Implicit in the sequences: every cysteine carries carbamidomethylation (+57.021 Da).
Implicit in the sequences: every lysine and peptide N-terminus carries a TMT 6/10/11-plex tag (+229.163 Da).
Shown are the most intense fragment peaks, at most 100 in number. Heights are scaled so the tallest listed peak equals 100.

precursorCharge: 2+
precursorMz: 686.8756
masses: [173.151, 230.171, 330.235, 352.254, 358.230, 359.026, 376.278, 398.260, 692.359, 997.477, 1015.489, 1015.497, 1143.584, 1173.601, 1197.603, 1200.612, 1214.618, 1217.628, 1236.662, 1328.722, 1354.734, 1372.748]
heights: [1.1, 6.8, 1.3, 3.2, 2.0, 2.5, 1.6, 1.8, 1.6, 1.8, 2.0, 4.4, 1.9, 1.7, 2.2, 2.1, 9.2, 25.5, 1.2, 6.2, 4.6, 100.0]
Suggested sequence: QAASTTGEK plus a sodium ion in place of a proton (+21.982 Da), site not determined (confidence 0.40)
Observed mass: 1371.737 Da
Assigned peaks: 230.171 -> intact tag; 330.235 -> a1; 358.230 -> b1; 376.278 -> y1; 997.477 -> b8; 1372.748 -> prec

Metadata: Origin (species): Cupriavidus necator H16. Sample conditions: strain: H16; material: cells. Digested with trypsin. Instrument used: Q Exactive. The peak lists were processed by MaxQuant, which moves fragments of known charge to their 1+ m/z.